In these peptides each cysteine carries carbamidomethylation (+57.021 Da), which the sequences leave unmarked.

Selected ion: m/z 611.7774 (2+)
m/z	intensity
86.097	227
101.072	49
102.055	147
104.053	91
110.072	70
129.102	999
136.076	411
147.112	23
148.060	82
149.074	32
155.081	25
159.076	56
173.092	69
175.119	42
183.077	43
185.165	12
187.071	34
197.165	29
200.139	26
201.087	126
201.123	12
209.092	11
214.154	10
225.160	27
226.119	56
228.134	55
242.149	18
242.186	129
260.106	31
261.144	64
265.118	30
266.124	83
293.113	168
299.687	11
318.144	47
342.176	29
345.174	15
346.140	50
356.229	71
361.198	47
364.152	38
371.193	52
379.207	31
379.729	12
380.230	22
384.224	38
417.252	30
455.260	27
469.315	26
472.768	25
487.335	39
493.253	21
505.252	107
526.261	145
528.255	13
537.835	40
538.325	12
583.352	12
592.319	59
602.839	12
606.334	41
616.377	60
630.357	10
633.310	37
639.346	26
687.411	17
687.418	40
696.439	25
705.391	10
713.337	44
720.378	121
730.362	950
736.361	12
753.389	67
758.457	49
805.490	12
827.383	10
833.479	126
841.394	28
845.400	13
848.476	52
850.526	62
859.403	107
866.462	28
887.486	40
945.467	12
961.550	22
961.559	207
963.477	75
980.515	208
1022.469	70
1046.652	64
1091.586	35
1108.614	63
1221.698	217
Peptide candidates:
  EAYEPQGSWR (prob. 99%)
Modified residues: none
Monoisotopic mass: 1221.5415 Da
Cleavages seen: 7 of 9
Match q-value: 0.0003
Precursor neutral mass: 1221.540 Da
Matched peaks:
  175.119 y(1)
  361.198 y(2)
  505.252 y(4)
  633.310 y(5)
  730.362 y(6)
  859.403 y(7)
  1022.469 y(8)
  201.087 b(2)
  364.152 b(3)
  713.337 y(6)-NH3
  841.394 y(7)-H2O
  183.077 b(2)-H2O
  346.140 b(3)-H2O
  102.055 a(1)
  173.092 a(2)
  101.072 immonium Q
  136.076 immonium Y

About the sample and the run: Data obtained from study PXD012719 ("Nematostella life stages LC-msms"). Source species: Nematostella vectensis. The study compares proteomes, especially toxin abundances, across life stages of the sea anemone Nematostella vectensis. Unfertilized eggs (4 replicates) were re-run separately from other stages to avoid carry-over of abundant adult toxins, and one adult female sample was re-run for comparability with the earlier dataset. The peptides result from digestion with trypsin. The peptides were measured on Q Exactive. The peak lists were processed by MaxQuant, which moves fragments of known charge to their 1+ m/z.